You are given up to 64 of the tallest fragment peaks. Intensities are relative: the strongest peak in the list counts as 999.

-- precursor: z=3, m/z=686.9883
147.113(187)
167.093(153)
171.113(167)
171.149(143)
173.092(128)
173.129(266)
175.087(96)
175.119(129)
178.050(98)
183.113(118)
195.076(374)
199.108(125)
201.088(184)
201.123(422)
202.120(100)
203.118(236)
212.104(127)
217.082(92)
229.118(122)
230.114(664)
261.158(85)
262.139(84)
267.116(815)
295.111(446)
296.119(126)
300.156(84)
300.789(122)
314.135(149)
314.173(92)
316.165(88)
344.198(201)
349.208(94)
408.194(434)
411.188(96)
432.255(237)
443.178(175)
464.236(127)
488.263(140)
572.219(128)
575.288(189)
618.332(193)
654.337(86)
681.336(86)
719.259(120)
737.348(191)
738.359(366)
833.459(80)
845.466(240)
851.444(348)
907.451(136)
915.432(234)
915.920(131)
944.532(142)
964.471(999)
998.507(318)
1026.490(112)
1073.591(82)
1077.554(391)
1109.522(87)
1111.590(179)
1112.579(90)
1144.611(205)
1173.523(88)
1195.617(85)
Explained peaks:
230.11 b2
408.19 internal-M[Oxidation]LF
738.36 y5
851.44 y6
998.51 y7
915.43 y14^2+
575.29 y4
147.11 y1
1111.59 y8
443.18 internal-PTDE
314.14 internal-PTD
488.26 y3
572.22 internal-PTDEE
212.10 b2-H2O
719.26 internal-PTDEEM[Oxidation]
202.12 a2
411.19 b4-NH3
Putative peptide: TQPTDEEM[Oxidation]LFIYSH[Carbamidomethyl]FK
Probability correct: 70%
Alternatives: none in contention

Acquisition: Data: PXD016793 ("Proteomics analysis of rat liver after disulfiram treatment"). The specimen is from Rattus norvegicus. The sample: strain: Sprague-Dawley; material: liver; treatment: disulfiram; dose: 100 mg/kg body weight; medium: standard diet; time: 12 weeks. The peptides result from digestion with trypsin. Which instrument and fragmentation? Q Exactive and HCD.